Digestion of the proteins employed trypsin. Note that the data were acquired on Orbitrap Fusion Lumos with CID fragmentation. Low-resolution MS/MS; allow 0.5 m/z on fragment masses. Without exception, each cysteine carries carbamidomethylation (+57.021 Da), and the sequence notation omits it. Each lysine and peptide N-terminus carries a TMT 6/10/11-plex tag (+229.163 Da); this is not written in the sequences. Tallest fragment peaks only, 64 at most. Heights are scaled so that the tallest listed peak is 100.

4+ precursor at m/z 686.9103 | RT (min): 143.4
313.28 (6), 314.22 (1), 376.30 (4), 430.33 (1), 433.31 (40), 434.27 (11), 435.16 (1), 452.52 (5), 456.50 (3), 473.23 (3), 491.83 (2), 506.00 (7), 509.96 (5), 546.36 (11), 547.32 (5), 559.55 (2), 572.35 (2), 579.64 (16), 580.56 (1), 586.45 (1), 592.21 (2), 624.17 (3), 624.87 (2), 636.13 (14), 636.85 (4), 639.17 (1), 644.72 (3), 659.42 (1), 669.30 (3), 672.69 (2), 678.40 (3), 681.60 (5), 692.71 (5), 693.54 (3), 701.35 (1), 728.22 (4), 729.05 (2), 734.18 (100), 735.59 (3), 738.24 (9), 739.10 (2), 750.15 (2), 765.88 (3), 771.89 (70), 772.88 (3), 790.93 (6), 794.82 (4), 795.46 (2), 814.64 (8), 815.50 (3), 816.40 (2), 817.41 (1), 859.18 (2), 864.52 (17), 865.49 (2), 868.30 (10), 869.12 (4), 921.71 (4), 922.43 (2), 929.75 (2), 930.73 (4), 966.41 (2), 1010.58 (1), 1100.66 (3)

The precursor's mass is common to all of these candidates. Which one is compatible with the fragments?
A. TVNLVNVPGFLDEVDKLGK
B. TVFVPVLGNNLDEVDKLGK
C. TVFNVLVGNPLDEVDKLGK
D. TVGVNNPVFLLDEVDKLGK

D. A count of matched b and y ions gives 15 for A, 14 for B, 14 for C and 19 for D.

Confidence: very high
Peak annotations: y2 = 433.31, b9(2+) = 579.64, b10(2+) = 636.13, y2 M+1 = 434.27, y3 = 546.36, y11(2+) = 868.30, y9(2+) = 738.24, y3 M+1 = 547.32, y1 = 376.30, b15(2+) = 921.71